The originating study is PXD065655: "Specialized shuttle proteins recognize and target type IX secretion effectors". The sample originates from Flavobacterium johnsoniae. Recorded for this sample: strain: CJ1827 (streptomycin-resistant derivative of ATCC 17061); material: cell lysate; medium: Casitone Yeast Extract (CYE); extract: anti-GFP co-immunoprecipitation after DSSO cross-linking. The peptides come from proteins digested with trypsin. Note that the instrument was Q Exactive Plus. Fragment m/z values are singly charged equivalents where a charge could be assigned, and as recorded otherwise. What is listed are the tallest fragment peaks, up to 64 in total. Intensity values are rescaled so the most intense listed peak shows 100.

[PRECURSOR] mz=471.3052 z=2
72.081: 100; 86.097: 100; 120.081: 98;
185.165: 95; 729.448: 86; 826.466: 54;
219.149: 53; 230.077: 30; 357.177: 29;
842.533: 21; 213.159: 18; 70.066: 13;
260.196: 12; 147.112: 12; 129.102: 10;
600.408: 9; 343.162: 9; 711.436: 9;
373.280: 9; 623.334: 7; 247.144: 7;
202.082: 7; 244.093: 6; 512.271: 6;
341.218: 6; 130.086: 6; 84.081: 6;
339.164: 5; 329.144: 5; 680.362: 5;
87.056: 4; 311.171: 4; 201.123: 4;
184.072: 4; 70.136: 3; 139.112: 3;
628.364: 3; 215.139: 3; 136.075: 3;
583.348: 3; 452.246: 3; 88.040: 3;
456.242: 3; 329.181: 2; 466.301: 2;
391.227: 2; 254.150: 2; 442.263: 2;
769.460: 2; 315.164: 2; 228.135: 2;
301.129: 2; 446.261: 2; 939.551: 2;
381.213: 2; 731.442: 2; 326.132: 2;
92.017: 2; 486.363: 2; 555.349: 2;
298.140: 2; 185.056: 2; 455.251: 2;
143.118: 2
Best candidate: VIENIILK
Estimated confidence: weak
Next best: VIENLILK [weak]
Mass alone cannot separate the I and L versions.
Identified fragments under the best match: 72.081 -> immonium V | 86.097 -> immonium L/I | 185.165 -> a2 | 729.448 -> y6 | 357.177 -> int IEN | 842.533 -> y7 | 213.159 -> b2 | 260.196 -> y2 | 147.112 -> y1 | 129.102 -> y1-H2O | 600.408 -> y5 | 711.436 -> y6-H2O | 373.280 -> y3 | 244.093 -> int EN | 341.218 -> int NII | 130.086 -> y1-NH3 | 84.081 -> immonium K-NH3 | 339.164 -> int IEN-H2O | 87.056 -> immonium N | 456.242 -> b4 | 228.135 -> int NI | 486.363 -> y4